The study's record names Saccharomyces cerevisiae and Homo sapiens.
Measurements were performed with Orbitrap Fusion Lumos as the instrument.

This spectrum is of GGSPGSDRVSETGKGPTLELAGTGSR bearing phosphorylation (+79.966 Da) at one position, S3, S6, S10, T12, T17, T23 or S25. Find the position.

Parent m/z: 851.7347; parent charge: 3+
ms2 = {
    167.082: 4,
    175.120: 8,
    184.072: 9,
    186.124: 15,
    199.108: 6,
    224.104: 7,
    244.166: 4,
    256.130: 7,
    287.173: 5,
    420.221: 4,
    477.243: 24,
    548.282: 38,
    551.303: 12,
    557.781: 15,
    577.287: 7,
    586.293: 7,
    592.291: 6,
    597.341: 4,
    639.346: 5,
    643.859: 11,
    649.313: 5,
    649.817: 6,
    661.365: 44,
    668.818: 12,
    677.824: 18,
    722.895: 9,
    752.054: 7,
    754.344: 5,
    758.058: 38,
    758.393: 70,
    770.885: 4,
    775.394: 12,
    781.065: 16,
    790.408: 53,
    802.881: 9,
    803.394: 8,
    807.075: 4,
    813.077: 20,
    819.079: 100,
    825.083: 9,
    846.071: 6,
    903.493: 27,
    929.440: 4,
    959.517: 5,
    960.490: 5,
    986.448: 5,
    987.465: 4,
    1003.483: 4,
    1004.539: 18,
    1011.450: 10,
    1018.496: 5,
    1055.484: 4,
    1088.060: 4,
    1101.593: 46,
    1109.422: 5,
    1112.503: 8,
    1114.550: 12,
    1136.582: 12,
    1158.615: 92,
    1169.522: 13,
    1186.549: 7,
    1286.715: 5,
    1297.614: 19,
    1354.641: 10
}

S3, not S6, is consistent with y22(2+) at 1088.060 and y23(2+) at 1136.582. Checked against y22(2+) at 1088.060 and y23(2+) at 1136.582: S3 fits, no fit for S10. A fit to y15(2+) at 722.895, b11 at 1109.422 and y23(2+) at 1136.582 is obtained with S3 and not with T12. The site is S3: GGS[+79.9663]PGSDRVSETGKGPTLELAGTGSR.

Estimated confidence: very high
Assignments:
175.120  y1
184.072  b3-H3PO4
186.124  GK internal
199.108  PT internal
256.130  GPT internal
287.173  TGK internal
420.221  y4
477.243  y5
548.282  y6
551.303  y11(2+)
643.859  y13(2+)
649.313  b14-H3PO4(2+)
649.817  b14-H3PO4(2+) isotope
661.365  y7
677.824  b15-H3PO4(2+)
722.895  y15(2+)
758.058  y23(3+)
758.393  y23(3+) isotope
790.408  y8
819.079  precursor-H3PO4(3+)
846.071  precursor-NH3(3+)
903.493  y9
1004.539  y10
1011.450  b11-H3PO4
1088.060  y22(2+)
1101.593  y11
1109.422  b11
1112.503  b12-H3PO4
1136.582  y23(2+)
1158.615  y12
1169.522  b13-H3PO4
1286.715  y13
1297.614  b14-H3PO4
1354.641  b15-H3PO4